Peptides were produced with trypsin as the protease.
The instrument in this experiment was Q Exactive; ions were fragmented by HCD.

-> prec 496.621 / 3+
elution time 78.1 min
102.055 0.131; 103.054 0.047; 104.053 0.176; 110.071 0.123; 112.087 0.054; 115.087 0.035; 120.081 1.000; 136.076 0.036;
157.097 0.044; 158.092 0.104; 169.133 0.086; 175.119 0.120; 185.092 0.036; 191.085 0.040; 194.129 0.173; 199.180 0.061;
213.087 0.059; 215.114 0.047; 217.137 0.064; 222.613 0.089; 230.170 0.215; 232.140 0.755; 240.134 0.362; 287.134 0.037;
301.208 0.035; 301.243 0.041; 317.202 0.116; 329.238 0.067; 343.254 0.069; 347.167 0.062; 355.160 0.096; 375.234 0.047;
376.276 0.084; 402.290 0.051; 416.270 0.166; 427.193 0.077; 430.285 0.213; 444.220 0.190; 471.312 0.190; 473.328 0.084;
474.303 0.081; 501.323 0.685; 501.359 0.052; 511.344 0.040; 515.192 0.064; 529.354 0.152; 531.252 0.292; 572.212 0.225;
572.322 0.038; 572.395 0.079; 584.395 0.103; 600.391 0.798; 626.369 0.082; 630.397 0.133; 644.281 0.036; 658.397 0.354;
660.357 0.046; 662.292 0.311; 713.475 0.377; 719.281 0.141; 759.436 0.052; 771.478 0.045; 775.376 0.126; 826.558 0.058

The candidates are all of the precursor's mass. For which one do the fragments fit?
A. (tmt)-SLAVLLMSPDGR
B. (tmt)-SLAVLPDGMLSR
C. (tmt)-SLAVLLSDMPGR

The answer is A.

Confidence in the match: 99%
Fragment assignments:
104.053: imm(M)
112.087: imm(R-NH3)
157.097: int SP-CO
158.092: y1-NH3
175.119: y1
185.092: int SP
213.087: int PD
215.114: y2-NH3
222.613: y4(2+)
230.170: tag ion
232.140: y2
317.202: b1
347.167: y3
402.290: a2
427.193: y4-NH3
430.285: b2
444.220: y4
473.328: a3
501.323: b3
531.252: y5
572.395: a4
600.391: b4
644.281: y6-H2O
662.292: y6
713.475: b5
775.376: y7
826.558: b6